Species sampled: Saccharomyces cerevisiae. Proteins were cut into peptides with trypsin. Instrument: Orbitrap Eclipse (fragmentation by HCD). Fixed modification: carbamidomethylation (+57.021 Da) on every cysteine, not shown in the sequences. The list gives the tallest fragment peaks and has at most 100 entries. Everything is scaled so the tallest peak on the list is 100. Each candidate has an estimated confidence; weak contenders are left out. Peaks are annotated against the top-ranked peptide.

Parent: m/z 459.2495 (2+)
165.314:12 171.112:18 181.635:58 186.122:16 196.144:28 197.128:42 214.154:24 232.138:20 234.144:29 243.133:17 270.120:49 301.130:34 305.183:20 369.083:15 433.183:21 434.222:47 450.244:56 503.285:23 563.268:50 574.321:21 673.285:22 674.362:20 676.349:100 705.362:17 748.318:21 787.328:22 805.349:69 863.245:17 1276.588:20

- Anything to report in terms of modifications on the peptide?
  Negative.

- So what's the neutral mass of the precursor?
  A neutral mass of 916.484 Da follows from (m/z − 1.00728) × 2.

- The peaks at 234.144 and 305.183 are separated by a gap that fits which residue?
  The gap is 71.039, which matches alanine (A), residue mass 71.037.

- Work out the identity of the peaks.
  214.154 -> a2, 234.144 -> y2, 305.183 -> y3, 434.222 -> y4, 450.244 -> parent-H2O^2, 563.268 -> y5, 676.349 -> y6

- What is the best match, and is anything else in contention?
    QILEEASK (prob. 99%)

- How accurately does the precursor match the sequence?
  From the calculated m/z, 459.2506, an error of -2.3 ppm follows.